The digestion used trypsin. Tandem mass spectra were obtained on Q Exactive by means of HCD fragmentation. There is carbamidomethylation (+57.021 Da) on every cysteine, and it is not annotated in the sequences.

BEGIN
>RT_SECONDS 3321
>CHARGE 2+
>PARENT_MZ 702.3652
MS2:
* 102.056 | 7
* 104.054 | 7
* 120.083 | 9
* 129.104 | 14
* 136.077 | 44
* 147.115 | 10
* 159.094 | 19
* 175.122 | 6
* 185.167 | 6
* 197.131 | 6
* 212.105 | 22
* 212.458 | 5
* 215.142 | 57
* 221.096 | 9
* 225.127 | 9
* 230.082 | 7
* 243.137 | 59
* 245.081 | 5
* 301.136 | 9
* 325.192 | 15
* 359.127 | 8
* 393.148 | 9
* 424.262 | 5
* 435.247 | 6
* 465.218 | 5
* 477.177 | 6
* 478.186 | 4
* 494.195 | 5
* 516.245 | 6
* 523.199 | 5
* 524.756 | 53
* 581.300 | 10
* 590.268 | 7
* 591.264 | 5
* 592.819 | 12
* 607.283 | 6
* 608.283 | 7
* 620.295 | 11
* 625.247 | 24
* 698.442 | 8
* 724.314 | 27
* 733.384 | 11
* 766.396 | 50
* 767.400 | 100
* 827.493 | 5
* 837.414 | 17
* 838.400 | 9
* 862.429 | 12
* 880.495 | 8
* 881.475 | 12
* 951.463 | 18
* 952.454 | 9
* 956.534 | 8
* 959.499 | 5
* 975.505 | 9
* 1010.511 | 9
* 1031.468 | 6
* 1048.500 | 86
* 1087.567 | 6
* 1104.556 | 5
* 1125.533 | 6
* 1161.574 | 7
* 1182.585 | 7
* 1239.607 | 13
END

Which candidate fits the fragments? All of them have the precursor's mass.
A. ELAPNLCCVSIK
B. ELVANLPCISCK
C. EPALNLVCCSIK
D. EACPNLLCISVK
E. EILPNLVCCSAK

Best fit: E

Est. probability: 0.99
Peak assignments: 102.056 [a1], 129.104 [y1-18], 147.115 [y1], 215.142 [a2], 225.127 [b2-18], 243.137 [b2], 325.192 [LPN internal], 424.262 [PNLV internal], 465.218 [y4], 516.245 [y9-17^2], 524.756 [y9^2], 581.300 [y10^2], 625.247 [y5], 724.314 [y6], 837.414 [y7], 951.463 [y8], 1031.468 [y9-17], 1048.500 [y9], 1161.574 [y10], 1239.607 [b11-18]